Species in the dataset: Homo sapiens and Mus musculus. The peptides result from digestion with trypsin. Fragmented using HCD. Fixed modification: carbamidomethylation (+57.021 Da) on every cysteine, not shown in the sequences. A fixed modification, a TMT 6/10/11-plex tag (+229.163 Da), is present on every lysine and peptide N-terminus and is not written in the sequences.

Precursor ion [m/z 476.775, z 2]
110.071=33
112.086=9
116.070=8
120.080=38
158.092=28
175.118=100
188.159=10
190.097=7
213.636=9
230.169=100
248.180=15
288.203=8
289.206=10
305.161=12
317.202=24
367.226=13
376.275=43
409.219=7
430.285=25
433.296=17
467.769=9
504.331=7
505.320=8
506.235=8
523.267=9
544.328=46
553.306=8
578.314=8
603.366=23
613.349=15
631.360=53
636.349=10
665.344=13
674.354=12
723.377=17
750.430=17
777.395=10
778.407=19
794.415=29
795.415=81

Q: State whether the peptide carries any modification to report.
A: None.

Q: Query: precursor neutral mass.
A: By the relation M = (m/z − 1.00728) × 2, M is 951.535 Da.

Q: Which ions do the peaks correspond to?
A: 175.118 (y1); 409.219 (y3); 430.285 (b2); 544.328 (b4); 631.360 (b5); 158.092 (y1-NH3); 305.161 (y2-NH3); 506.235 (y5-NH3); 613.349 (b5-H2O); 603.366 (a5); 467.769 (precursor-H2O++); 112.086 (imm R-NH3); 120.080 (imm F); 230.169 (tag ion)

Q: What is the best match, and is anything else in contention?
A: TVGGSFR, probability 0.85

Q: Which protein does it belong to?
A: LisH domain-containing protein ARMC9 (ARMC9, Q7Z3E5, Homo sapiens), residues 45 to 51.

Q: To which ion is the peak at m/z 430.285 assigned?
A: The ion observed at m/z 430.285 is b2. It represents the first 2 residues (TV), charge 1+.

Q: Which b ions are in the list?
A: b2, b4 and b5.